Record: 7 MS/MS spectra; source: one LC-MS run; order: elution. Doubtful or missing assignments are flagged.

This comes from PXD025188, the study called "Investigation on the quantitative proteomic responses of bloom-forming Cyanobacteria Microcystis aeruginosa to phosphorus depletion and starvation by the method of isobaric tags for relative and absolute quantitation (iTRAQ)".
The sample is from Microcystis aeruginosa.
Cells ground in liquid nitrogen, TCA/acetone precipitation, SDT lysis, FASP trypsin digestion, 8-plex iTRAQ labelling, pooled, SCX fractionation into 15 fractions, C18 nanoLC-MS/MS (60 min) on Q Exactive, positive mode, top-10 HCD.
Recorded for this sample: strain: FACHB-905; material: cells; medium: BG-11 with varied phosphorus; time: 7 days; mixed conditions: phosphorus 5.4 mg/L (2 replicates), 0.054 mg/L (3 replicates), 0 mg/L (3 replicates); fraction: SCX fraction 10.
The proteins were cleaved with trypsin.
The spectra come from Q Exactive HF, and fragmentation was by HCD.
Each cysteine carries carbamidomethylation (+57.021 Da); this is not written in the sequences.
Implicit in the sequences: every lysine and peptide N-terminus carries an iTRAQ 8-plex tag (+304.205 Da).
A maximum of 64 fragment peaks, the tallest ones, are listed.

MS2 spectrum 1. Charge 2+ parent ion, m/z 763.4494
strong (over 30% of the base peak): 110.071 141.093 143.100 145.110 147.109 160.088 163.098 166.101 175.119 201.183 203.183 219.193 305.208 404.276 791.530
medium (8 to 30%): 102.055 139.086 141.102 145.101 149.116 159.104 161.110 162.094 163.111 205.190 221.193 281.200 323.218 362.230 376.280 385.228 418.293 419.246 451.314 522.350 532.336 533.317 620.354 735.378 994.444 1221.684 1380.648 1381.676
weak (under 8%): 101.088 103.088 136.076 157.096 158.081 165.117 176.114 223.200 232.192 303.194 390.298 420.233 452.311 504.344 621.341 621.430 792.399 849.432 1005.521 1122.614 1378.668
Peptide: VTDN(deam)GIVAK
Reliability: moderate
Fragment assignments:
- 451.314: y1
- 522.350: y2
- 621.430: y3
- 791.530: y5
- 1122.614: y8
- 404.276: b1
- 620.354: b3
- 735.378: b4
- 792.399: b5
- 504.344: y2-H2O
- 376.280: a1
- 305.208: tag ion

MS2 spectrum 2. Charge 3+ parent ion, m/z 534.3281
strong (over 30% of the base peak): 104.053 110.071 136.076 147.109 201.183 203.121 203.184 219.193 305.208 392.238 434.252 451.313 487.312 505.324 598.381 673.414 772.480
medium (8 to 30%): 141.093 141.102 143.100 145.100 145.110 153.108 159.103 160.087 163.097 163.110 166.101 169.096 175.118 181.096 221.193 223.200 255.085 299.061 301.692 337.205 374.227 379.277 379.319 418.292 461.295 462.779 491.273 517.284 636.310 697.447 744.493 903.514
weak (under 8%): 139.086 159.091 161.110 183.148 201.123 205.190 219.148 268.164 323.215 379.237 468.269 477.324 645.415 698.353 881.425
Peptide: SIPAVMVFK via the M+1 peak
Reliability: very high
Fragment assignments:
- 451.313: y1
- 598.381: y2
- 697.447: y3
- 392.238: b1
- 505.324: b2
- 673.414: b4
- 772.480: b5
- 903.514: b6
- 487.312: b2-H2O
- 477.324: a2
- 645.415: a4
- 141.102: internal PA-CO
- 169.096: internal PA
- 268.164: internal PAV
- 104.053: imm M
- 305.208: tag ion

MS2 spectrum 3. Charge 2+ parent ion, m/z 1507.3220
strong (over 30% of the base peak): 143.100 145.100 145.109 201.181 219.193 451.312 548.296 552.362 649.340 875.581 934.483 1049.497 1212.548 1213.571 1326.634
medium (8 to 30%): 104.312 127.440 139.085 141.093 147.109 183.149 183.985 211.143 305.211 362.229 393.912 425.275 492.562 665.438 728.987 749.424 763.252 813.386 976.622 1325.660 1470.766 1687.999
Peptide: GGETVGEDYLPLGNTEVTPIITK via the M+2 peak
Reliability: high
Fragment assignments:
- 451.312: y1
- 552.362: y2
- 665.438: y3
- 875.581: y5
- 976.622: y6
- 362.229: b1
- 548.296: b3
- 649.340: b4
- 934.483: b7
- 1049.497: b8
- 1212.548: b9
- 1325.660: b10
- 183.149: internal LP-CO
- 211.143: internal LP
- 425.275: internal TPII
- 305.211: tag ion

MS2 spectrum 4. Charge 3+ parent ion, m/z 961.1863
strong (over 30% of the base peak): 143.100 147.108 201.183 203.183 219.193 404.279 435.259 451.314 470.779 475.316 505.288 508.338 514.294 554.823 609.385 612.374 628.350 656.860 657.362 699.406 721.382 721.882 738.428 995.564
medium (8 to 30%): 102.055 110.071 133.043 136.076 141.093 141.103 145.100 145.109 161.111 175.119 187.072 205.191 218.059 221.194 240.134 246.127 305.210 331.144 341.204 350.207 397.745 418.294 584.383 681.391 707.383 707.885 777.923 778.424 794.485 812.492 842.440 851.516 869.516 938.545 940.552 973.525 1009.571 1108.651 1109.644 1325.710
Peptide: VAHSIGASVEGELGCLGSLETGK via the M+2 peak
Reliability: very high
Fragment assignments:
- 451.314: y1
- 508.338: y2
- 609.385: y3
- 738.428: y4
- 851.516: y5
- 938.545: y6
- 995.564: y7
- 1108.651: y8
- 554.823: y8++
- 1325.710: y10
- 404.279: b1
- 475.316: b2
- 612.374: b3
- 699.406: b4
- 350.207: b4++
- 812.492: b5
- 869.516: b6
- 435.259: b6++
- 940.552: b7
- 470.779: b7++
- 514.294: b8++
- 628.350: b10++
- 656.860: b11++
- 721.382: b12++
- 777.923: b13++
- 681.391: b4-H2O
- 341.204: b4-H2O++
- 794.485: b5-H2O
- 397.745: b5-H2O++
- 1009.571: b8-H2O
- 505.288: b8-H2O++
- 584.383: a3
- 187.072: internal EG
- 218.059: internal GC
- 331.144: internal LGC
- 102.055: imm E
- 110.071: imm H
- 133.043: imm C(cam)
- 305.210: tag ion
- 657.362: b11++ M+1
- 721.882: b12++ M+1
- 778.424: b13++ M+1

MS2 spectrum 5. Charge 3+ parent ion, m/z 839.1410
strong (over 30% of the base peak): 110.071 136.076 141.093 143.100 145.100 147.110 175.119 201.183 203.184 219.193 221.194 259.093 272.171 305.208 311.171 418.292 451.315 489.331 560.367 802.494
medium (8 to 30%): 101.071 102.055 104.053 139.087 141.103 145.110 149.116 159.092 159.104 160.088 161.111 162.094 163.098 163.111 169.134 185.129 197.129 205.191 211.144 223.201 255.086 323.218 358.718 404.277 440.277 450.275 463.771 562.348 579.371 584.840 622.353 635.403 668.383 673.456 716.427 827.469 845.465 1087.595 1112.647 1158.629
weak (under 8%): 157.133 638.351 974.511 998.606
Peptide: LAALEPVNMLALEEHQK via the M+1 peak
Reliability: very high
Fragment assignments:
- 451.315: y1
- 579.371: y2
- 716.427: y3
- 358.718: y3++
- 845.465: y4
- 974.511: y5
- 1087.595: y6
- 1158.629: y7
- 418.292: b1
- 489.331: b2
- 560.367: b3
- 673.456: b4
- 802.494: b5
- 998.606: b7
- 1112.647: b8
- 562.348: y2-NH3
- 827.469: y4-H2O
- 311.171: internal PVN
- 101.071: imm Q
- 102.055: imm E
- 104.053: imm M
- 110.071: imm H
- 305.208: tag ion

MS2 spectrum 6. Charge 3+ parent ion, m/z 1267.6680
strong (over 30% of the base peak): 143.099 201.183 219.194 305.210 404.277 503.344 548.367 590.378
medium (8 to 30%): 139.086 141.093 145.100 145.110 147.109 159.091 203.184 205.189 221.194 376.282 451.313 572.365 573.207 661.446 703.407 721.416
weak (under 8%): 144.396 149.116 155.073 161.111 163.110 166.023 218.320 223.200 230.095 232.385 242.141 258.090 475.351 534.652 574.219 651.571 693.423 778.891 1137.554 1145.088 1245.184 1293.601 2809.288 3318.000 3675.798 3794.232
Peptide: VVSMPCWELFEEQSAEYKESVLPK via the M+3 peak
Reliability: high
Fragment assignments:
- 451.313: y1
- 548.367: y2
- 661.446: y3
- 404.277: b1
- 503.344: b2
- 590.378: b3
- 721.416: b4
- 572.365: b3-H2O
- 703.407: b4-H2O
- 376.282: a1
- 475.351: a2
- 693.423: a4
- 230.095: internal PC-CO
- 258.090: internal PC
- 573.207: internal PCWE
- 159.091: imm W
- 305.210: tag ion

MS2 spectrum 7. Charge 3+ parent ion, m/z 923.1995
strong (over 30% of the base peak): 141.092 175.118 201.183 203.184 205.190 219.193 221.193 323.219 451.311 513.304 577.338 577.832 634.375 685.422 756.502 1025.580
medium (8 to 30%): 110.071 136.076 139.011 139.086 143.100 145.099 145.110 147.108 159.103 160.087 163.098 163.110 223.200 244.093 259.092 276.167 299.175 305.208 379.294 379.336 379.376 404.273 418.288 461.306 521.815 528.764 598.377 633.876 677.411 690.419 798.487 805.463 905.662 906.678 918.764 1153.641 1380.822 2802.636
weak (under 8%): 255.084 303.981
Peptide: RPVVPGDQLIM(ox)TVELLSFK via the M+1 peak
Reliability: high
Fragment assignments:
- 451.311: y1
- 598.377: y2
- 685.422: y3
- 798.487: y4
- 461.306: b1
- 756.502: b4
- 513.304: b7++
- 1153.641: b8
- 577.338: b8++
- 633.876: b9++
- 690.419: b10++
- 805.463: b12-H2O++
- 634.375: b9++ M+1